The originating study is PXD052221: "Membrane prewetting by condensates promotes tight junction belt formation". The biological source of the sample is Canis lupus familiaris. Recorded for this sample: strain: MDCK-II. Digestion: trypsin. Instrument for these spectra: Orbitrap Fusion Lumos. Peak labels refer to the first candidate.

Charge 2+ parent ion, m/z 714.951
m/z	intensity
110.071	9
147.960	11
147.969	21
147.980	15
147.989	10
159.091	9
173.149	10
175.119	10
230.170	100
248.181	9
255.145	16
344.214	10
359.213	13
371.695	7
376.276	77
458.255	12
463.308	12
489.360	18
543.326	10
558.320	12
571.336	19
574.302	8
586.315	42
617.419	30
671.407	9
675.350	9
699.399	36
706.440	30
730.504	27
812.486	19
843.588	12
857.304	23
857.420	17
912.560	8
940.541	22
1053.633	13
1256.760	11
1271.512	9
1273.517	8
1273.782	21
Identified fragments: y1 +K[TMT6plex] = 376.276 | y2 +L = 489.360 | y3 +Q = 617.419 | y4 +L = 730.504 | y5 +I = 843.588 | b1 +[TMT6plex]-N = 344.214 | b2 +N = 458.255 | b3 +Q = 586.315 | b4 +I = 699.399 | b5 +L = 812.486 | b6 +Q = 940.541 | b7 +L = 1053.633 | a3 = 558.320 | a4 = 671.407 | precursor-NH3++ = 706.440 | whole tag = 230.170
Proposed sequence: [TMT6plex]-NNQILQLK[TMT6plex]
Est. probability: 0.99
Intensity explained: 61%; Backbone bonds with an ion: 7 of 7; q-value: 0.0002; Protein match: Pericentrin (PCNT, A0A8C0TBB4); Organism: Canis lupus; Order not shown by the fragments: none